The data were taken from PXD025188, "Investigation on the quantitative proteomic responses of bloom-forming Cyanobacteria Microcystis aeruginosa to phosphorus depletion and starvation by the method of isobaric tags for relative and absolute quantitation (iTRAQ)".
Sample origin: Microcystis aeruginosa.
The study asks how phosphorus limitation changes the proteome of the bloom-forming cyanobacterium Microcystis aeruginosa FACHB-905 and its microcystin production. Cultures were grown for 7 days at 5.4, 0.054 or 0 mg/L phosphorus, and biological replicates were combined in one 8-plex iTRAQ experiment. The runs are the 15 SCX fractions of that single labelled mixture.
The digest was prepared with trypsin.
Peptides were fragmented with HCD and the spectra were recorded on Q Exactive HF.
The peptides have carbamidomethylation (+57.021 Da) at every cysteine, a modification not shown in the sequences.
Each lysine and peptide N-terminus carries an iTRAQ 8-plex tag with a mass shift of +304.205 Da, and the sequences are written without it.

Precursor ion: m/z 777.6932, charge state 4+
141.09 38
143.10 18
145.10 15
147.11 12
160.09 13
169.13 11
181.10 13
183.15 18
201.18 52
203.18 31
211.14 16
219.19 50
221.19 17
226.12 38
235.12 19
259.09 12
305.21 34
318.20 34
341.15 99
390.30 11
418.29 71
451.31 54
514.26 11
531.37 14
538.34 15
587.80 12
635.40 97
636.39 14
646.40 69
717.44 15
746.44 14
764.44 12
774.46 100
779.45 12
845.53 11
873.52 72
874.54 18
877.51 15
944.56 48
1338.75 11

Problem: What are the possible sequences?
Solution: LLDAGVAPQDIPLPHEFILEPSK, probability 99%

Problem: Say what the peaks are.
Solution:
- 183.15: internal IP-CO
- 211.14: internal IP
- 226.12: internal PQ
- 235.12: internal PH
- 305.21: cleaved tag
- 318.20: y3++
- 390.30: a1+
- 418.29: b1+
- 451.31: y1+
- 531.37: b2+
- 538.34: y2+
- 635.40: y3+
- 646.40: b3+
- 717.44: b4+
- 764.44: y4+
- 774.46: b5+
- 845.53: a6+
- 873.52: b6+
- 944.56: b7+